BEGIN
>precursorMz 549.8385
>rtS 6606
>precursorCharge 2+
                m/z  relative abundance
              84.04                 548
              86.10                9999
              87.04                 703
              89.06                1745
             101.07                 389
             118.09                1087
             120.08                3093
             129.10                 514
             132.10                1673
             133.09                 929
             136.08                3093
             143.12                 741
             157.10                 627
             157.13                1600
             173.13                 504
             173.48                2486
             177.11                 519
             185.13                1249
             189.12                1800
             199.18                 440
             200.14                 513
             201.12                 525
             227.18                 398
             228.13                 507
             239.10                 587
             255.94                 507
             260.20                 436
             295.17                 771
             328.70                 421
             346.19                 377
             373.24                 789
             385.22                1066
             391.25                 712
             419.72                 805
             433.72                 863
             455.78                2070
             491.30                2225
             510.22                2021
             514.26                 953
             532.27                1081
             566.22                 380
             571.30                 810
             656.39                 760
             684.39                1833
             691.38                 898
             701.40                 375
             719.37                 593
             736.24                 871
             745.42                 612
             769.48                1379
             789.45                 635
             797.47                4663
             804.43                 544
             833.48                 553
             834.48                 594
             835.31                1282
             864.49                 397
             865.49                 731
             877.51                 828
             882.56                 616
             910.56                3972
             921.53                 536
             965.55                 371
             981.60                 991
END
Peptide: RLDWLLLAV
How sure: 99%
PTMs: none | Formula: C53H87N13O12 | Theoretical neutral mass: 1097.6597 Da | Explained intensity: 43% | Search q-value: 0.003 | Protein: BLOC-2 complex member HPS5 (HPS5, Q9UPZ3) | Protein positions: 920-928
What each peak is:
imm. L/I: 86.10
y1+: 118.09
y2+: 189.12
b3+: 385.22
b7++: 455.78
b8++: 491.30
b4+: 571.30
a5+: 656.39
b5+: 684.39
a6+: 769.48
b6+: 797.47
a7+: 882.56
b7+: 910.56
b8+: 981.60

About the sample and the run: The sample derives from Homo sapiens. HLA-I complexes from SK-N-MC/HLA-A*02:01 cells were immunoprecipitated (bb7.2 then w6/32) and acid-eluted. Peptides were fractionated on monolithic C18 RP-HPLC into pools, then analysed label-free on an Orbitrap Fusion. Sample details: run type: fraction series; strain: SK-N-MC expressing HLA-A*02:01; material: cells; health: Ewing sarcoma; treatment: interferon gamma; dose: 100 IU/mL; time: 24 h; extract: HLA class I peptides (bb7.2 immunoprecipitation); fraction: 4. Prep note: protease digestion skipped. Acquisition: HCD on Orbitrap Fusion.